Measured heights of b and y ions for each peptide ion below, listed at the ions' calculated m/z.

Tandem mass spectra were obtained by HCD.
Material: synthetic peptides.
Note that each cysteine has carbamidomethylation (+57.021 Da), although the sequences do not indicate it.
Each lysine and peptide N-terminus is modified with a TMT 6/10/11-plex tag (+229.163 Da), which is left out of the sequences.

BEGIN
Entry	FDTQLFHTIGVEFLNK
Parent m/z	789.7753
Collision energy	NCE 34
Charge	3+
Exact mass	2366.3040
# mass  Int.  Ion
375.739  1  y4++
376.276  24  y1
377.239  3  b1
490.319  50  y2
492.266  17  b2
559.795  69  b7++
593.313  6  b3
603.403  38  y3
610.319  100  b8++
666.861  17  b9++
693.901  12  y10++
695.372  66  b10++
721.372  37  b4
744.906  24  b11++
750.471  55  y4
767.435  2  y11++
809.427  34  b12++
834.456  60  b5
879.514  52  y5
882.962  11  b13++
938.530  2  y14++
939.504  4  b14++
978.582  17  y6
981.524  79  b6
996.525  2  b15++
1035.604  75  y7
1118.583  6  b7
1148.688  34  y8
1219.631  1  b8
1249.735  21  y9
1386.794  4  y10
1389.736  1  b10
END

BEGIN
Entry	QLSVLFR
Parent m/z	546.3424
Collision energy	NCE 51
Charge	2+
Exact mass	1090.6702
# mass  Int.  Ion
175.119  84  y1
322.187  13  y2
358.229  87  b1
435.271  6  y3
471.313  60  b2
534.340  4  y4
558.345  100  b3
621.372  5  y5
657.413  15  b4
734.456  5  y6
END

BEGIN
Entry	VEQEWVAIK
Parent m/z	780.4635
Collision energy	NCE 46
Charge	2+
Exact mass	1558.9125
# mass  Int.  Ion
329.239  80  b1
330.236  10  y4++
376.276  60  y1
458.281  95  b2
489.360  26  y2
560.397  27  y3
586.340  73  b3
659.465  11  y4
715.382  100  b4
845.545  1  y5
901.462  27  b5
1000.530  8  b6
1071.567  2  b7
END

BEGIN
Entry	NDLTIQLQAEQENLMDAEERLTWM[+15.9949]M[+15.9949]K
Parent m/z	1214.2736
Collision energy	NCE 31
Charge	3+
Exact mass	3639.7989
# mass  Int.  Ion
344.213  18  b1
376.276  29  y1
459.240  100  b2
523.311  8  y2
572.324  53  b3
613.833  21  y7++
670.347  8  y3
673.372  53  b4
678.354  21  y8++
778.394  100  y10++
786.456  84  b5
856.426  8  y4
914.514  89  b6
957.474  11  y5
1014.991  26  y14++
1027.599  66  b7
1079.513  16  y15++
1155.657  61  b8
1226.694  37  b9
1243.582  45  y18++
1286.132  11  b20++
1307.611  37  y19++
1342.674  13  b21++
1355.737  42  b10
1364.153  47  y20++
1393.197  18  b22++
1428.182  26  y21++
1483.795  13  b11
1484.744  21  y9
1486.237  11  b23++
1535.248  16  y23++
1559.755  47  b24++
1591.790  16  y24++
1612.838  24  b12
END

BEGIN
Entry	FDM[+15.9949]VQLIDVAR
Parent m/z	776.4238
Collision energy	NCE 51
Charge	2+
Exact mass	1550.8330
# mass  Int.  Ion
175.119  96  y1
246.156  14  y2
345.224  72  y3
377.239  20  b1
460.251  6  y4
492.266  100  b2
573.336  3  y5
639.301  12  b3
686.420  2  y6
738.369  3  b4
814.478  1  y7
866.428  2  b5
913.547  3  y8
END

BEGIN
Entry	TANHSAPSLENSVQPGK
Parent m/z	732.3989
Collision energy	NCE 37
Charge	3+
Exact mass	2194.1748
# mass  Int.  Ion
265.679  6  y3++
327.182  7  b4++
331.218  1  b1
370.698  12  b5++
376.276  12  y1
402.255  2  b2
406.217  13  b6++
433.297  19  y2
454.743  4  b7++
498.259  12  b8++
516.298  11  b3
530.350  100  y3
554.801  5  b9++
619.322  15  b10++
653.357  11  b4
658.409  15  y4
676.344  11  b11++
719.860  10  b12++
740.389  17  b5
757.477  5  y5
811.426  29  b6
844.509  4  y6
958.552  3  y7
995.511  2  b8
1087.594  2  y8
1108.595  1  b9
1237.637  2  b10
END

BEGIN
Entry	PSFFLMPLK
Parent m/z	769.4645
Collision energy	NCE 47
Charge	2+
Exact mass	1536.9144
# mass  Int.  Ion
327.223  3  b1
376.276  72  y1
414.255  59  b2
489.360  13  y2
561.323  80  b3
586.413  76  y3
708.392  100  b4
717.453  18  y4
821.476  51  b5
830.537  3  y5
952.516  9  b6
977.606  2  y6
END

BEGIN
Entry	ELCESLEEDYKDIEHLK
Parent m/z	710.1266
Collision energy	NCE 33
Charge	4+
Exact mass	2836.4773
# mass  Int.  Ion
313.713  81  y3++
359.213  10  b1
376.276  98  y1
378.234  17  y4++
434.776  36  y5++
472.297  17  b2
489.360  90  y2
492.290  2  y6++
501.969  33  y8+++
540.312  12  y9+++
583.326  17  y10+++
626.340  10  y11+++
626.419  50  y3
632.328  19  b3
664.035  7  y12+++
670.919  10  y7++
693.045  12  y13+++
736.060  2  y14+++
752.450  29  y8++
755.461  36  y4
761.370  36  b4
783.716  45  b15+++
789.403  2  y15+++
809.964  38  y9++
821.410  17  b16+++
827.098  5  y16+++
848.402  69  b5
868.545  7  y5
874.485  57  y10++
927.963  10  b11++
939.006  62  y11++
983.572  7  y6
985.477  100  b12++
995.549  17  y12++
1039.065  7  y13++
1042.019  19  b13++
1090.529  17  b7
1103.586  5  y14++
1106.540  79  b14++
1219.571  5  b8
1334.598  17  b9
END

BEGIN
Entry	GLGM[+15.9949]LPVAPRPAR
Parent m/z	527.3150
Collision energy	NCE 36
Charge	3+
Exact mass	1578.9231
# mass  Int.  Ion
175.119  100  y1
246.156  3  y2
287.192  19  b1
298.685  35  y5++
334.204  22  y6++
343.209  42  y3
383.738  3  y7++
400.276  17  b2
432.264  88  y8++
457.297  77  b3
488.806  32  y9++
499.310  4  y4
562.324  6  y10++
590.835  6  y11++
596.363  27  y5
604.333  84  b4
619.368  4  b10++
647.377  4  y12++
667.400  21  y6
667.894  1  b11++
703.413  16  b12++
717.417  65  b5
766.468  10  y7
863.521  39  y8
913.538  4  b7
976.605  3  y9
984.575  4  b8
END

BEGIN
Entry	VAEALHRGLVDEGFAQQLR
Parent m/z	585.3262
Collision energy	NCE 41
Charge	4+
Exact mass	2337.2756
# mass  Int.  Ion
175.119  82  y1
288.203  31  y2
329.239  45  b1
336.205  7  b7+++
355.212  3  b8+++
400.276  36  b2
416.262  46  y3
425.753  8  b6++
464.272  9  b11+++
503.803  14  b7++
526.293  11  b13+++
529.318  84  b3
532.314  22  b8++
544.320  60  y4
588.856  27  b9++
600.355  78  b4
615.357  100  y5
638.390  12  b10++
695.904  62  b11++
713.440  41  b5
760.425  13  b12++
762.426  16  y6
788.936  11  b13++
819.447  17  y7
850.498  11  b6
948.490  5  y8
END